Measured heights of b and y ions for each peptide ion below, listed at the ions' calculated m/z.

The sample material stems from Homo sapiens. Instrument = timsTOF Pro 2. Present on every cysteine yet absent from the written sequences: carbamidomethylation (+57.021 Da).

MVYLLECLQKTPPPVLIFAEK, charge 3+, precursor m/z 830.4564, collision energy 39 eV
[458.779,1.000] "y8++"
[555.832,0.899] "y10++"
[935.511,0.882] "y16++"
[690.357,0.585] "b11++"
[738.883,0.572] "b12++"
[1130.126,0.542] "y19++"
[1379.706,0.533] "b11"
[494.261,0.511] "y4"
[507.305,0.472] "y9++"
[620.348,0.458] "b5"
[749.390,0.406] "b6"
[1048.595,0.402] "y18++"
[992.053,0.397] "y17++"
[607.345,0.393] "y5"
[507.264,0.384] "b4"
[870.990,0.319] "y15++"
[394.180,0.310] "b3"
[720.429,0.306] "y6"
[1179.661,0.306] "y20++"
[1013.603,0.284] "y9"
[819.497,0.275] "y7"
[916.550,0.236] "y8"
[1022.505,0.214] "b8"
[1110.656,0.183] "y10"
[1278.658,0.175] "b10"
[1211.703,0.109] "y11"
[1573.812,0.039] "b13"

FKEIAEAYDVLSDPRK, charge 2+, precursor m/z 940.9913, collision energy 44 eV
[400.267,1.000] "y3"
[518.297,0.493] "b4"
[602.326,0.398] "y5"
[718.377,0.381] "b6"
[715.410,0.346] "y6"
[1363.685,0.190] "y12"
[1166.573,0.182] "b10"
[1279.657,0.182] "b11"
[952.477,0.177] "b8"
[1163.605,0.169] "y10"

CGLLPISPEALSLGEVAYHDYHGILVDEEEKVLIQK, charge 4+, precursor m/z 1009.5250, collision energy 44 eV
[331.143,1.000] "b3"
[1143.559,0.735] "b21++"
[1314.171,0.692] "y22++"
[1442.740,0.615] "y25++"
[444.228,0.591] "b4"
[558.319,0.562] "y9++"
[741.396,0.486] "b7"
[806.961,0.481] "y14++"
[1534.801,0.447] "y27++"
[275.171,0.428] "y2"
[838.449,0.414] "b8"
[541.280,0.394] "b5"
[1200.116,0.365] "y20++"
[1164.597,0.336] "y19++"
[1342.682,0.332] "y23++"
[1351.729,0.317] "b13"
[654.364,0.308] "b6"
[1115.631,0.260] "y9"
[1038.529,0.245] "b10"
[1612.916,0.245] "y14"
[1329.726,0.163] "y11"

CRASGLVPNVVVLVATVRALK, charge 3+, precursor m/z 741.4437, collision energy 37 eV
[744.382,1.000] "b7"
[683.387,0.837] "b13++"
[527.777,0.741] "b10++"
[577.311,0.592] "b11++"
[626.845,0.546] "b12++"
[687.451,0.479] "y6"
[535.358,0.472] "y10++"
[478.243,0.465] "b9++"
[586.404,0.433] "y5"
[584.892,0.404] "y11++"
[739.974,0.404] "y14++"
[1054.546,0.394] "b10"
[970.641,0.383] "y9"
[485.824,0.372] "y9++"
[645.314,0.358] "b6"
[260.197,0.354] "y2"
[323.160,0.351] "b6++"
[758.488,0.309] "y7"
[857.557,0.309] "y8"
[953.596,0.305] "y19++"
[1069.709,0.280] "y10"
[1153.615,0.277] "b11"
[1038.609,0.270] "b20++"
[1168.778,0.266] "y11"
[946.549,0.262] "b18++"
[732.921,0.255] "b14++"
[982.067,0.252] "b19++"
[1478.942,0.238] "y14"
[244.171,0.234] "y4++"
[1252.683,0.220] "b12"
[955.478,0.199] "b9"

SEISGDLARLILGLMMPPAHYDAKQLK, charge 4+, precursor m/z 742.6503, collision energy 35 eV
[850.437,1.000] "y15++"
[465.238,0.823] "b9++"
[474.219,0.788] "b5"
[634.343,0.769] "y11++"
[850.957,0.670] "b16++"
[501.772,0.630] "y8++"
[865.478,0.621] "y7"
[578.322,0.566] "b11++"
[521.780,0.537] "b10++"
[585.817,0.537] "y10++"
[699.864,0.537] "y12++"
[765.384,0.463] "y13++"
[963.521,0.463] "y17++"
[719.917,0.419] "b14++"
[537.291,0.409] "y9++"
[906.979,0.404] "y16++"
[587.388,0.389] "y5"
[899.484,0.374] "b17++"
[663.375,0.369] "b13++"
[702.330,0.369] "b7"
[1020.063,0.369] "y18++"
[417.198,0.365] "b4"
[1325.742,0.350] "b13"
[1042.553,0.291] "b10"
[1268.721,0.291] "b12"
[330.166,0.276] "b3"
[516.350,0.271] "y4"
[1155.637,0.266] "b11"
[1267.679,0.256] "y11"
[1569.867,0.227] "b15"
[929.469,0.182] "b9"
[1319.714,0.138] "y24++"
[1170.627,0.113] "y10"
[1002.537,0.099] "y8"

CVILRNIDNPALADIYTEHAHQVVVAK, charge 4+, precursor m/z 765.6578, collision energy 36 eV
[897.481,1.000] "y16++"
[633.835,0.802] "b11++"
[609.833,0.739] "y11++"
[260.106,0.714] "b2"
[1098.572,0.661] "b9"
[549.790,0.641] "b9++"
[747.907,0.625] "y13++"
[932.999,0.602] "y17++"
[840.939,0.536] "y15++"
[805.420,0.486] "y14++"
[598.316,0.464] "b10++"
[691.365,0.443] "y12++"
[984.530,0.414] "b8"
[378.713,0.409] "b6++"
[515.355,0.361] "y5"
[981.526,0.352] "y18++"
[435.255,0.293] "b7++"
[492.768,0.286] "b8++"
[756.419,0.282] "b6"
[1209.105,0.282] "b21++"
[725.895,0.268] "b13++"
[869.503,0.250] "b7"
[690.377,0.245] "b12++"
[373.190,0.223] "b3"
[559.309,0.223] "y10++"
[1140.576,0.211] "b20++"
[1195.625,0.205] "b10"
[780.473,0.177] "y7"
[783.409,0.161] "b14++"
[416.287,0.159] "y4"
[643.414,0.157] "y6"
[1266.662,0.152] "b11"
[1381.722,0.143] "y12"
[1218.659,0.136] "y11"
[317.218,0.130] "y3"
[642.376,0.118] "b5"
[1038.547,0.118] "y19++"
[988.569,0.114] "y9"
[851.510,0.111] "y8"
[1096.061,0.105] "y20++"
[1117.611,0.086] "y10"
[1105.057,0.061] "b19++"
[1494.806,0.041] "y13"

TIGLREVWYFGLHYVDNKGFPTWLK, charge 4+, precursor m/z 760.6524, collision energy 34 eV
[859.457,1.000] "y14++"
[559.803,0.832] "b9++"
[545.806,0.735] "y9++"
[791.445,0.703] "y6"
[644.377,0.697] "y5"
[887.967,0.690] "y15++"
[975.499,0.690] "b16++"
[1043.033,0.658] "y17++"
[603.319,0.632] "y10++"
[955.536,0.626] "b8"
[541.346,0.613] "b5"
[848.466,0.594] "y7"
[424.737,0.587] "y7++"
[961.502,0.574] "y16++"
[1118.599,0.536] "b9"
[734.385,0.529] "y12++"
[1198.613,0.522] "b20++"
[1435.773,0.522] "b12"
[917.986,0.503] "b15++"
[652.854,0.484] "y11++"
[478.272,0.432] "b8++"
[1032.521,0.406] "b17++"
[1096.568,0.406] "b18++"
[1265.668,0.400] "b10"
[786.920,0.361] "b13++"
[446.276,0.303] "y3"
[769.457,0.297] "b7"
[868.451,0.252] "b14++"
[670.388,0.135] "b6"

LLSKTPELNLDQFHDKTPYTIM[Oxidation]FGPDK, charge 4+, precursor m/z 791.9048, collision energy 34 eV
[498.790,1.000] "b9++"
[882.529,0.795] "b8"
[543.350,0.709] "b5"
[1198.583,0.684] "y20++"
[876.452,0.675] "b15++"
[1121.081,0.658] "b19++"
[563.282,0.590] "y5"
[227.175,0.496] "b2"
[823.402,0.367] "y7"
[710.318,0.316] "y6"
[1184.566,0.299] "y10"
[592.786,0.094] "y10++"
[924.450,0.094] "y8"

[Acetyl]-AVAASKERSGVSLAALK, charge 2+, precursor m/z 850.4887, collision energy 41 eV
[402.271,1.000] "y4"
[515.355,0.468] "y5"
[331.234,0.419] "y3"
[260.197,0.386] "y2"
[1098.590,0.362] "b11"
[1185.622,0.236] "b12"
[1369.743,0.183] "b14"
[1298.706,0.126] "b13"